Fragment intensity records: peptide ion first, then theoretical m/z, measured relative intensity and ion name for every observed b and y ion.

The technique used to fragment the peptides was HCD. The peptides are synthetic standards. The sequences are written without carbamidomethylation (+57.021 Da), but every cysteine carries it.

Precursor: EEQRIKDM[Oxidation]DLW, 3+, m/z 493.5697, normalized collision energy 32
205.097	100% <y1>
259.092	11% <b2>
523.750	19% <b8^2>
543.252	16% <b4>
581.264	57% <b9^2>
656.336	14% <b5>
784.431	15% <b6>
899.458	19% <b7>

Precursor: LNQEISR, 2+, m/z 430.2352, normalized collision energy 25
175.119	16% <y1>
228.134	34% <b2>
262.151	33% <y2>
316.672	9% <y5^2>
356.193	6% <b3>
373.693	15% <y6^2>
375.235	38% <y3>
485.235	4% <b4>
504.278	50% <y4>
632.336	100% <y5>
746.379	51% <y6>

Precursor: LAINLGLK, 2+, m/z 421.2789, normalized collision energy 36
147.113	52% <y1>
185.128	73% <b2>
260.197	32% <y2>
298.213	1% <b3>
317.218	100% <y3>
329.218	1% <y6^2>
412.255	4% <b4>
430.302	70% <y4>
544.345	58% <y5>
582.361	2% <b6>
657.429	45% <y6>
728.466	41% <y7>

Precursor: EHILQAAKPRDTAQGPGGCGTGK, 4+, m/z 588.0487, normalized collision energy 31
147.113	5% <y1>
204.134	10% <y2>
267.109	37% <b2>
290.131	2% <y6^2>
305.182	3% <y3>
311.171	3% <b5^2>
346.690	2% <b6^2>
367.169	100% <y8^2>
380.193	20% <b3>
382.208	2% <b7^2>
395.679	41% <y9^2>
459.709	5% <y10^2>
477.928	10% <b13^3>
493.277	9% <b4>
520.615	15% <b14^3>
522.234	7% <y5>
539.622	10% <b15^3>
553.274	2% <y17^3>
576.953	2% <y18^3>
609.987	2% <b18^3>
619.639	4% <y19^3>
621.336	8% <b5>
636.277	62% <y7>
657.334	17% <y20^3>
680.870	3% <b12^2>
692.373	10% <b6>
695.029	39% <y21^3>
716.389	20% <b13^2>
729.841	42% <y15^2>
733.330	50% <y8>
763.410	12% <b7>
780.418	18% <b14^2>
790.351	48% <y9>
793.889	8% <y16^2>
808.929	25% <b15^2>
829.407	5% <y17^2>
864.926	8% <y18^2>
918.410	2% <y10>
928.955	3% <y19^2>

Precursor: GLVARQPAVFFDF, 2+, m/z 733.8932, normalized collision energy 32
166.086	30% <y1>
171.113	9% <b2>
270.181	8% <b3>
281.113	43% <y2>
313.193	4% <b6^2>
341.218	1% <b4>
361.719	5% <b7^2>
397.238	16% <b8^2>
428.182	11% <y3>
446.772	11% <b9^2>
497.319	17% <b5>
520.306	5% <b10^2>
575.250	5% <y4>
625.378	21% <b6>
722.431	6% <b7>
793.468	32% <b8>
842.408	3% <y7>
892.536	100% <b9>
1039.605	53% <b10>
1126.568	3% <y9>
1186.673	12% <b11>
1197.605	7% <y10>
1296.674	2% <y11>
1301.700	7% <b12>

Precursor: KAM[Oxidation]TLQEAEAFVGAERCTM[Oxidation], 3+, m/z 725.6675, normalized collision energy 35
166.053	100% <y1>
200.139	7% <b2>
267.101	12% <y2>
345.186	4% <b6^2>
347.175	6% <b3>
409.707	21% <b7^2>
445.226	14% <b8^2>
448.222	4% <b4>
470.205	6% <y8^2>
509.747	16% <b9^2>
545.266	9% <b10^2>
561.307	15% <b5>
583.233	7% <y4>
689.365	14% <b6>
712.275	12% <y5>
783.312	15% <y6>
818.408	22% <b7>
840.334	96% <y7>
889.445	14% <b8>
939.402	22% <y8>
1018.487	14% <b9>
1086.471	5% <y9>
1089.525	28% <b10>
1236.593	5% <b11>

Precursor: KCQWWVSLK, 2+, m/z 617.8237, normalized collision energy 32
147.113	87% <y1>
260.197	40% <y2>
289.133	27% <b2>
347.229	100% <y3>
395.179	14% <b5^2>
417.191	11% <b3>
444.713	3% <b6^2>
446.297	44% <y4>
488.229	8% <b7^2>
544.771	3% <b8^2>
553.776	9% <y8^2>
603.271	15% <b4>
632.377	43% <y5>
789.350	23% <b5>
818.456	39% <y6>
888.419	17% <b6>
946.515	40% <y7>
975.451	17% <b7>
1088.535	9% <b8>
1106.545	68% <y8>

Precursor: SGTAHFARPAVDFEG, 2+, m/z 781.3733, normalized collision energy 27
145.061	2% <b2>
205.082	6% <y2>
246.108	14% <b3>
317.146	3% <b4>
352.150	6% <y3>
414.709	2% <b8^2>
454.204	32% <b5>
463.236	2% <b9^2>
467.177	3% <y4>
498.754	10% <b10^2>
548.288	27% <b11^2>
601.273	20% <b6>
605.802	100% <b12^2>
623.304	41% <y11^2>
658.823	8% <y12^2>
672.310	10% <b7>
679.336	46% <b13^2>
709.347	6% <y13^2>
734.336	19% <y7>
737.857	3% <y14^2>
743.857	92% <b14^2>
828.411	30% <b8>
890.437	12% <y8>
961.474	36% <y9>
996.501	8% <b10>
1095.569	13% <b11>
1108.542	56% <y10>
1210.596	19% <b12>
1245.601	23% <y11>
1316.638	3% <y12>
1357.665	4% <b13>

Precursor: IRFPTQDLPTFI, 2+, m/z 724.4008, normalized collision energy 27
132.102	2% <y1>
270.192	5% <b2>
279.170	31% <y2>
380.218	2% <y3>
417.261	4% <b3>
429.727	6% <b7^2>
477.271	56% <y4>
486.269	12% <b8^2>
514.314	1% <b4>
534.795	7% <b9^2>
585.319	10% <b10^2>
590.355	3% <y5>
615.361	2% <b5>
658.854	11% <b11^2>
705.382	1% <y6>
743.420	5% <b6>
833.440	1% <y7>
858.447	27% <b7>
971.531	100% <b8>
1031.541	2% <y9>
1169.631	30% <b10>
1178.609	3% <y10>
1316.700	6% <b11>
1334.710	1% <y11>

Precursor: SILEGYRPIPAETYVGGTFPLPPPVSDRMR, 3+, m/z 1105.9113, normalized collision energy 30
175.119	27% <y1>
201.123	18% <b2>
231.634	25% <y3^2>
306.159	8% <y2>
462.261	22% <y3>
479.250	15% <y8^2>
527.777	100% <y9^2>
632.845	19% <y11^2>
706.379	19% <y12^2>
714.380	21% <b13^2>
819.436	13% <b7>
860.441	29% <y7>
957.493	8% <y8>
995.514	16% <y18^2>
1029.573	27% <b9>
1054.546	42% <y9>
1249.149	21% <y23^2>
1264.683	17% <y11>
1326.705	17% <b12>
1326.707	17% <b25^2>
1427.753	10% <b13>
1558.305	11% <y28^2>
1590.816	10% <b14>

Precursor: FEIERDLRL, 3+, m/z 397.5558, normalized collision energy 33
132.102	8% <y1>
277.118	9% <b2>
288.203	80% <y2>
336.711	17% <y5^2>
401.233	100% <y6^2>
401.287	80% <y3>
457.775	89% <y7^2>
516.314	12% <y4>
522.296	94% <y8^2>

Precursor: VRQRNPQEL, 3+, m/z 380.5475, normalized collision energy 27
132.102	28% <y1>
192.621	1% <b3^2>
256.177	2% <b2>
261.145	1% <y2>
270.672	6% <b4^2>
327.693	73% <b5^2>
376.220	16% <b6^2>
440.249	100% <b7^2>
504.770	81% <b8^2>
540.336	2% <b4>
654.379	1% <b5>

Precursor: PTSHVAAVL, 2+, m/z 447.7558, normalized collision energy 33
132.102	61% <y1>
212.103	4% <b4^2>
231.170	14% <y2>
261.637	37% <b5^2>
297.156	100% <b6^2>
332.674	65% <b7^2>
423.199	48% <b4>
522.267	26% <b5>
593.304	35% <b6>
664.341	86% <b7>
763.410	16% <b8>